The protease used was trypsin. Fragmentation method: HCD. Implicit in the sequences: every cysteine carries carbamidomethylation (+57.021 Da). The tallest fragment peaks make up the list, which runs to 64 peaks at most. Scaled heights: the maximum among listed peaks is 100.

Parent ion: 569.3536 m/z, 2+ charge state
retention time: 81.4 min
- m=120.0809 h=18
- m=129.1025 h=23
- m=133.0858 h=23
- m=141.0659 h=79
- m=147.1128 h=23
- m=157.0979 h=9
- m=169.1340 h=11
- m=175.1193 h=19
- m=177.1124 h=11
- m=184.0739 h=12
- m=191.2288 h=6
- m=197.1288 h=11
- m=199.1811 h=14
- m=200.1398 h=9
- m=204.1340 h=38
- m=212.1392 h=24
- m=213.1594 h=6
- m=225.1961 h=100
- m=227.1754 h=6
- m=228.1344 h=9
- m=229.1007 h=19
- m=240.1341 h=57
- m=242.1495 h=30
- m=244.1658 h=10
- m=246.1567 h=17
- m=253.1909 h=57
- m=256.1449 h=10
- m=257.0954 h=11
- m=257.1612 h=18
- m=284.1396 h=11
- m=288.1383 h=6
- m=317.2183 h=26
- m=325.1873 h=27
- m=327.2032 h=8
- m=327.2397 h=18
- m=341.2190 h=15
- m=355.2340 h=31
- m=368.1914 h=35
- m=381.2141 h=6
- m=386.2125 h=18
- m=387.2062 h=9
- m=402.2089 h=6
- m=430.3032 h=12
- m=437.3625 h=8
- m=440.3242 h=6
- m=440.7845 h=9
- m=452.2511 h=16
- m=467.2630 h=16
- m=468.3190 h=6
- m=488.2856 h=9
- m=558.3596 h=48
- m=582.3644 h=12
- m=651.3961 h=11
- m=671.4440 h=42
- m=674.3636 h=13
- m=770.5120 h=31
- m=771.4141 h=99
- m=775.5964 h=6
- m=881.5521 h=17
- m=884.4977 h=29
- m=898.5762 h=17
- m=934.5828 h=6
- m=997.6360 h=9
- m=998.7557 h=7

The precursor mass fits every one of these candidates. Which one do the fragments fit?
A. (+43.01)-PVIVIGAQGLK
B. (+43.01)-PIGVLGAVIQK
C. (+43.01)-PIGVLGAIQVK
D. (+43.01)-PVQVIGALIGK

Answer: D, (+43.01)-PVQVIGALIGK. Ion matches (b and y): 6 for A, 4 for B, 4 for C and 14 for D.

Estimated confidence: 99%
Peak labels: 141.07: b1 | 240.13: b2 | 558.36: y6 | 671.44: y7 | 204.13: y2 | 368.19: b3 | 770.51: y8 | 355.23: int(IGAL) | 242.15: int(IGA) | 317.22: y3 | 212.14: a2 | 147.11: y1 | 129.10: y1-H2O | 898.58: y9 | 881.55: y9-NH3 | 467.26: b4 | 341.22: int(QVI) | 430.30: y4 | 997.64: y10 | 327.20: int(VQV) | 934.58: b9